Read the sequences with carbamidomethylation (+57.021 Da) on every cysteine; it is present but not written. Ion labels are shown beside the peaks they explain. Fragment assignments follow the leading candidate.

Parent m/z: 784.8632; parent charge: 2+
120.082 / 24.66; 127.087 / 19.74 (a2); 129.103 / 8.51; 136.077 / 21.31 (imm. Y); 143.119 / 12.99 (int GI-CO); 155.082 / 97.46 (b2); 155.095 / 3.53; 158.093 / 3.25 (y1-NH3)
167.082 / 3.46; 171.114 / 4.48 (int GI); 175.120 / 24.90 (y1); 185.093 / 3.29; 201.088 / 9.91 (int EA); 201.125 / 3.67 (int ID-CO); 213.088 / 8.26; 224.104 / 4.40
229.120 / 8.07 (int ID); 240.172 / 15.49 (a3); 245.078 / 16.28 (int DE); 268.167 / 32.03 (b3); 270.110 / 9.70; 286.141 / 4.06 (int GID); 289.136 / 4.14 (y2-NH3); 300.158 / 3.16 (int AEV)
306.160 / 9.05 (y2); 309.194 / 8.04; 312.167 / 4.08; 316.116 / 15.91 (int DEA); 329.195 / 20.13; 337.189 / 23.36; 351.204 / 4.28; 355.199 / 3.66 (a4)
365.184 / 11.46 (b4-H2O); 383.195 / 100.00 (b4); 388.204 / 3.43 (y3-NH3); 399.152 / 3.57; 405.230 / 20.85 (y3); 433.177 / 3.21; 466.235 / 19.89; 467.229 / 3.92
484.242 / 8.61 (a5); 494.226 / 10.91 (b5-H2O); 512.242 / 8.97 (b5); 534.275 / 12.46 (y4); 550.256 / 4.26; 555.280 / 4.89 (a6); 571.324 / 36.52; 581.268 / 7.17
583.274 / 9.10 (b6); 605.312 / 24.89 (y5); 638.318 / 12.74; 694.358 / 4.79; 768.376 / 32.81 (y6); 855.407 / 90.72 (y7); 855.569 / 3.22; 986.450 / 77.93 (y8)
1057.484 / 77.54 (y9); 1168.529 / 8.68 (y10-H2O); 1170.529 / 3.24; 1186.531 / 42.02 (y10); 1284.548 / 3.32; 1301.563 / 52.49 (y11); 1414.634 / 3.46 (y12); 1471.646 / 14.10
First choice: PGIDEAMSYAEVMR
Match confidence: 99%
Modifications: none | Chemical formula: C66H105N17O23S2 | Monoisotopic mass: 1567.7011 Da | Explained intensity: 79% | Backbone bonds with an ion: 12 of 13 | Species: Homo sapiens | Measured neutral mass: 1567.712 Da | Order not fixed by the main ion series: P1-G2

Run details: The sample was taken from Homo sapiens. Spectra were acquired by HCD fragmentation.